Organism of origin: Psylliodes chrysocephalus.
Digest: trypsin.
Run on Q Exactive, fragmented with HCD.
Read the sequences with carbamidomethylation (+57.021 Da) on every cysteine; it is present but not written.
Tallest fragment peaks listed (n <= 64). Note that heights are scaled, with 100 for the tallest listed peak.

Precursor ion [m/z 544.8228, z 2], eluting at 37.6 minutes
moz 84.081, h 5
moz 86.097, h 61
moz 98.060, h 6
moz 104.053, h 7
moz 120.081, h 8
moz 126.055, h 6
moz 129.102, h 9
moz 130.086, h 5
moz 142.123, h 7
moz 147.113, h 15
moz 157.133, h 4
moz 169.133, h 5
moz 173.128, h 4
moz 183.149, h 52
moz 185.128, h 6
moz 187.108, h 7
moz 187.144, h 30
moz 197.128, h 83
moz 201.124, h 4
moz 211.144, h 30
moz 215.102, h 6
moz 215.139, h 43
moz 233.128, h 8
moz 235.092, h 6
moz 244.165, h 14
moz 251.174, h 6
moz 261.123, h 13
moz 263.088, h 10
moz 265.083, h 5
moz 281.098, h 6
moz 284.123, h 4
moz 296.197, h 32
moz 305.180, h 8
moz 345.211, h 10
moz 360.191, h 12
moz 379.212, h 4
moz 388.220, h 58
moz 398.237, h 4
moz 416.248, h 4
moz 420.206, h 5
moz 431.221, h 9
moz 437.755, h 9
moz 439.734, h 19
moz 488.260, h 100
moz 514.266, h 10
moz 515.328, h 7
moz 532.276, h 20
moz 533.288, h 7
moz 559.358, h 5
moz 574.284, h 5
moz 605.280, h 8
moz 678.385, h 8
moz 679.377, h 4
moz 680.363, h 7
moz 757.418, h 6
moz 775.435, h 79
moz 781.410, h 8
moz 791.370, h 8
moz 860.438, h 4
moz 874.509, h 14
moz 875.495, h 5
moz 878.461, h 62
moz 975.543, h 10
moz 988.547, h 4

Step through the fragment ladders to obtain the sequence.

Precursor neutral mass is 1087.631 Da (m/z 544.8228, charge state 2+).

y series (read from the C-terminus; start 19.018, water plus a proton):
y1 147.113: +128.095 = K
y2 244.165: +97.052 = P
y3 345.211: +101.046 = T
y4 416.248: +71.037 = A
y6 678.385: +262.137 = a gap that may be V + Y (this step gives no order)
y7 775.435: +97.050 = P
y8 874.509: +99.074 = V
y9 975.543: +101.034 = T
How far from the last y ion to MH+? 113.10 = L/I

So far the sequence reads LTVP{262.137}ATPK, with masses in place of the unread parts. Mass does not tell L from I, so L stands for either.

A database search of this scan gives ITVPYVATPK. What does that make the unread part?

YV accounts for the 262.137 gap (calc. 262.132).
Calculated mass 1087.628 Da; observed 1087.631 Da.

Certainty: 0.99
Assigned peaks: 147.113 [y1] | 244.165 [y2] | 345.211 [y3] | 416.248 [y4] | 678.385 [y6] | 775.435 [y7] | 388.220 [y7(2+)] | 874.509 [y8] | 437.755 [y8(2+)] | 975.543 [y9] | 215.139 [b2] | 129.102 [y1-18] | 130.086 [y1-17] | 398.237 [y4-18] | 757.418 [y7-18] | 379.212 [y7-18(2+)] | 197.128 [b2-18] | 296.197 [b3-18] | 187.144 [a2] | 173.128 [internal TV-28] | 201.124 [internal TV] | 233.128 [internal PY-28] | 261.123 [internal PY] | 360.191 [internal VPY] | 532.276 [internal PYVAT] | 84.081 [imm. K-17] | 86.097 [imm. L/I]